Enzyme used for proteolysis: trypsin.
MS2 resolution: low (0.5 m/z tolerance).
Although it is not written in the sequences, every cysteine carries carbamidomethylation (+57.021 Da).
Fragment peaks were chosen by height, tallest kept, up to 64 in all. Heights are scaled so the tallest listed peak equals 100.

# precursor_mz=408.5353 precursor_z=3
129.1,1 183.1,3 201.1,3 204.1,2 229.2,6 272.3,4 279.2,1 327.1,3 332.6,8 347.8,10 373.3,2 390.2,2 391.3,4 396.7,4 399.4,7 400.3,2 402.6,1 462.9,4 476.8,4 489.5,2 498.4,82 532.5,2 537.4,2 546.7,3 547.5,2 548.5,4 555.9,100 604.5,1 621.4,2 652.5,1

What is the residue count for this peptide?
A total of 9 residues.

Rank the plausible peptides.
#1 IDWDREHPR	0.99

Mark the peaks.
[(272.3, "y2+"), (347.8, "y5++"), (498.4, "y7++"), (555.9, "y8++"), (229.2, "b2+"), (476.8, "b7++"), (391.3, "y3-H2O+"), (201.1, "a2+")]

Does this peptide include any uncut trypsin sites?
Total missed: 1 (after R5).

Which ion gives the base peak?
m/z 555.9 represents y8++, namely the last 8 residues (DWDREHPR), charge 2+.